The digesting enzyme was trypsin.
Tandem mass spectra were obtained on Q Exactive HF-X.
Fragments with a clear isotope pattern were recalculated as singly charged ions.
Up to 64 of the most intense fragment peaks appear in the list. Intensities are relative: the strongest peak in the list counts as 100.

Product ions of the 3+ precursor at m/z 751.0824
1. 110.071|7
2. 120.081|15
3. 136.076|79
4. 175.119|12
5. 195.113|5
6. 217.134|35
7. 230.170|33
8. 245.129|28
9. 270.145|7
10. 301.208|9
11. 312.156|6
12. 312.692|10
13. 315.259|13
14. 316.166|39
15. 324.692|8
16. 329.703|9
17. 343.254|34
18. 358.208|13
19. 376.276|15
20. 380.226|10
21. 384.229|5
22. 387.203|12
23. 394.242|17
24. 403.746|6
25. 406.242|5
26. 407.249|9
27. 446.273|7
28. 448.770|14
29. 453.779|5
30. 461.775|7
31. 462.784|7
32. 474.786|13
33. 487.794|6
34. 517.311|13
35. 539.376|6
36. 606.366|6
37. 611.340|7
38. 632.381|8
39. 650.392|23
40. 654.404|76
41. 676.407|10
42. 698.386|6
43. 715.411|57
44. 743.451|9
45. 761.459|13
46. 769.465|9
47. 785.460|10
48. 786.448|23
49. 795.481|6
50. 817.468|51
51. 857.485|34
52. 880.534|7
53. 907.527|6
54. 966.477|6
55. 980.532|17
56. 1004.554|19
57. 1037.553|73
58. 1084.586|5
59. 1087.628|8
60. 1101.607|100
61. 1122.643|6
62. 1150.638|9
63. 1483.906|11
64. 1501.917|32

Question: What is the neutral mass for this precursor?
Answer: Computed: 2250.225 Da. Method: (m/z − 1.00728) × 3.

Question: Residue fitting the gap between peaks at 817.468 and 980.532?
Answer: The spacing comes out at 163.064. That corresponds to tyrosine (Y), residue mass 163.063.

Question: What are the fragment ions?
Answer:
175.119 → y1 +R
446.273 → y4 +LAS
517.311 → y5 +A
715.411 → y7 +PT
358.208 → y7²⁺
786.448 → y8 +A
857.485 → y9 +A
1004.554 → y10 +F
1101.607 → y11 +P
343.254 → b1 +[TMT6plex]-L
539.376 → b3 +PV
654.404 → b4 +D
817.468 → b5 +Y
980.532 → b6 +Y
1037.553 → b7 +G
1150.638 → b8 +I
316.166 → y3-NH3
698.386 → y7-NH3
1084.586 → y11-NH3
315.259 → a1
1122.643 → a8
217.134 → int PF-CO
245.129 → int PF
270.145 → int APT
312.156 → int PVD
387.203 → int PFAA
120.081 → imm F
136.076 → imm Y
230.170 → cleaved tag

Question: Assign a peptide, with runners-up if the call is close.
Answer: [TMT6plex]-LPVDYYGIPFAAPTALASR (99%)

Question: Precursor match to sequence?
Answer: The error is +0.1 ppm, given a calculated m/z of 751.0823.